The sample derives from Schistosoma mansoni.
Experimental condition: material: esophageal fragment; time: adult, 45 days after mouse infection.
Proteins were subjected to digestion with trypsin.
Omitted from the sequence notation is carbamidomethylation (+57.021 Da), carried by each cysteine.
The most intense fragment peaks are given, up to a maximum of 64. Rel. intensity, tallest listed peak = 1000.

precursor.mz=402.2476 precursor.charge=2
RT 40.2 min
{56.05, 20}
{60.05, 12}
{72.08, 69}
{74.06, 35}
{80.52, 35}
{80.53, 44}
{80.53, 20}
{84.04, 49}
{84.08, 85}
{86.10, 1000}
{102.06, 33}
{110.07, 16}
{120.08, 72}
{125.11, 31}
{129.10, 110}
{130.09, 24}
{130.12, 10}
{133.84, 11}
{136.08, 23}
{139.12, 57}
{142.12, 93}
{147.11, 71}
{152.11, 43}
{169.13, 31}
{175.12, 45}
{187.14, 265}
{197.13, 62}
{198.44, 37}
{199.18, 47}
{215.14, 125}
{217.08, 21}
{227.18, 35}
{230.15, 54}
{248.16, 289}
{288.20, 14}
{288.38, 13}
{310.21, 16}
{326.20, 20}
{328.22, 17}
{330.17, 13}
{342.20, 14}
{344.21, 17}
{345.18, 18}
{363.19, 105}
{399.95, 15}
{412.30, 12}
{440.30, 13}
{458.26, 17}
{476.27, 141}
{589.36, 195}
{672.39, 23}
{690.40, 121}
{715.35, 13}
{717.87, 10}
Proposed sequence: LTIIDTK
Certainty: favoured, 70%
Also possible: LTLLDTK, outside chance, 30%
Mass alone cannot separate the I and L versions.
Peak labels (first sequence):
86.10,immonium L/I
248.16,y2+
187.14,a2+
589.36,y5+
476.27,y4+
215.14,b2+
690.40,y6+
129.10,y1-H2O+
363.19,y3+
84.08,immonium K-NH3
147.11,y1+
197.13,b2-H2O+
230.15,y2-H2O+
199.18,int II-CO
227.18,int II
74.06,immonium T
130.09,y1-NH3+
672.39,y6-H2O+
217.08,int DT
345.18,y3-H2O+
458.26,y4-H2O+
328.22,b3+
310.21,b3-H2O+
342.20,int IID
330.17,int IDT